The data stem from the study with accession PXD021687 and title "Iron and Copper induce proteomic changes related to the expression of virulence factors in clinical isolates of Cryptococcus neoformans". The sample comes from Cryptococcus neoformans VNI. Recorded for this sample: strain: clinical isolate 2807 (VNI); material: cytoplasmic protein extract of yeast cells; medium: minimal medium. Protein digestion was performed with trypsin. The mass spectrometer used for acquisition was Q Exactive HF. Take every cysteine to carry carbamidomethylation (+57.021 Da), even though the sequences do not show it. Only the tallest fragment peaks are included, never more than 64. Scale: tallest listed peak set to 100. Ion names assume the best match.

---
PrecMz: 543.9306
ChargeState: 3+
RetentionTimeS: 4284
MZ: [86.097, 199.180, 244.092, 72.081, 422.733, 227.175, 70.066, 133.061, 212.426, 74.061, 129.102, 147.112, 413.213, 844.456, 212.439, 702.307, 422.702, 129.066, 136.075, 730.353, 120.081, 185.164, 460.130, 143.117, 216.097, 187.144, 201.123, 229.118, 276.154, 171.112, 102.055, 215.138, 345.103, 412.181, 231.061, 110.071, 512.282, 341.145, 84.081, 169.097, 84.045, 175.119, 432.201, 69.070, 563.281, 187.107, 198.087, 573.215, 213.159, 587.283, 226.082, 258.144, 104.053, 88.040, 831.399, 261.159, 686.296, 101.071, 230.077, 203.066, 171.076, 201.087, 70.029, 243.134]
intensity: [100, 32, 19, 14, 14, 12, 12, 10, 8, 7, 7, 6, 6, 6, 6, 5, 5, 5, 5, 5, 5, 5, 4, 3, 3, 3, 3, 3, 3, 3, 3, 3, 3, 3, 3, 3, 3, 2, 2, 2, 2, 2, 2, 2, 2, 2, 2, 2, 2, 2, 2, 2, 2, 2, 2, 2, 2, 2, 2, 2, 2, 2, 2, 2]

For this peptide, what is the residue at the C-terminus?
Residue: lysine (K).

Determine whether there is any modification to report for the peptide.
Modifications to report: none.

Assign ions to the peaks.
147.112 is y1, 74.061 is y1++, 276.154 is y2, 413.213 is y3, 512.282 is y4, 730.353 is y6, 831.399 is y7, 587.283 is y11++, 702.307 is y13++, 227.175 is b2, 686.296 is b7, 129.102 is y1-H2O, 258.144 is y2-H2O, 199.180 is a2, 187.144 is internal LT-CO, 201.123 is internal LD-CO, 203.066 is internal DD-CO, 215.138 is internal LT, 229.118 is internal LD, 230.077 is internal DGG, 231.061 is internal DD, 345.103 is internal DDGG, 72.081 is imm V, 84.045 is imm E-H2O, 84.081 is imm K-NH3, 86.097 is imm L/I, 88.040 is imm D, 102.055 is imm E, 104.053 is imm M, 110.071 is imm H

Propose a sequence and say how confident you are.
ILDDGGDLTSMVHEK
Conf.: secure, 99%
Runners-up: none close

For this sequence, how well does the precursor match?
With a calculated m/z of 543.9311, the error comes to -1.0 ppm.

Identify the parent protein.
Adenosylhomocysteinase (CNAG_00886, J9VRJ9), residues 127 to 141.

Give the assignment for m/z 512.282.
m/z 512.282: y4, the last 4 residues (VHEK), charge 1+.

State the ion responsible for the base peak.
You are looking at imm L/I at m/z 86.097, which corresponds to the immonium ion of leucine or isoleucine.